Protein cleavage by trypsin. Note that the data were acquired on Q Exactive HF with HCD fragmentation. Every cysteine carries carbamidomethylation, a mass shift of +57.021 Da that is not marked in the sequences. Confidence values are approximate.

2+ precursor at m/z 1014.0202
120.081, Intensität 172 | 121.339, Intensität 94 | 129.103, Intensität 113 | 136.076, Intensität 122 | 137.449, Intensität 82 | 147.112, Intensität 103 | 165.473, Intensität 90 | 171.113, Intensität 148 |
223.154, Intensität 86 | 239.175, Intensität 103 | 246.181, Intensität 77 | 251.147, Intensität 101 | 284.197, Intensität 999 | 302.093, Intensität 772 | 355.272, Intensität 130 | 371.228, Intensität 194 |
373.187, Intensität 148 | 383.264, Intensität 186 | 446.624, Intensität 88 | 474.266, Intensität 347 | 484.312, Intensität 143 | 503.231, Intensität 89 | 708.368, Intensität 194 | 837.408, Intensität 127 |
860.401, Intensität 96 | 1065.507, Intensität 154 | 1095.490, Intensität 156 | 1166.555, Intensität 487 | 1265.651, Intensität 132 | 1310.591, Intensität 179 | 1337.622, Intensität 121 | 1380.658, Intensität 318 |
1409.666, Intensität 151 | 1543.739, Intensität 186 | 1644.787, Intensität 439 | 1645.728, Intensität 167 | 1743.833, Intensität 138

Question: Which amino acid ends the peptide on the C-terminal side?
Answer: Lysine (K)

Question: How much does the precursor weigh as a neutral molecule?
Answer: 2026.026 Da, the result of (m/z minus 1.00728) times 2.

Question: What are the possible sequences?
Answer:
- GIIVTYDVTDLESFNNVK	very high, 99%

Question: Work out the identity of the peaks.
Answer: {"b3+": 284.197, "y10+": 1166.555, "y14+": 1644.787, "y4+": 474.266, "y12+": 1380.658, "y6+": 708.368, "y13+": 1543.739, "b4+": 383.264, "imm(F)": 120.081, "y9+": 1065.507, "b2+": 171.113, "b5+": 484.312, "y15+": 1743.833, "y11+": 1265.651, "a4+": 355.272, "y7+": 837.408, "imm(Y)": 136.076, "y1-H2O+": 129.103, "y1+": 147.112, "y2+": 246.181}

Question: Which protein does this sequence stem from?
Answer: Ras-related protein RABD2b (RABD2B, Q9FPJ4), residues 83 to 100; number of other genes with the same peptide: 3.

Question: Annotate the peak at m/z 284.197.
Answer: You are looking at b3+ at m/z 284.197, which corresponds to the first 3 residues (GII), charge 1+.

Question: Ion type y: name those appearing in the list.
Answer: y1, y2, y4, y6, y7, y9, y10, y11, y12, y13, y14 and y15.

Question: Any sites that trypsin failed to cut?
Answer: The peptide contains none.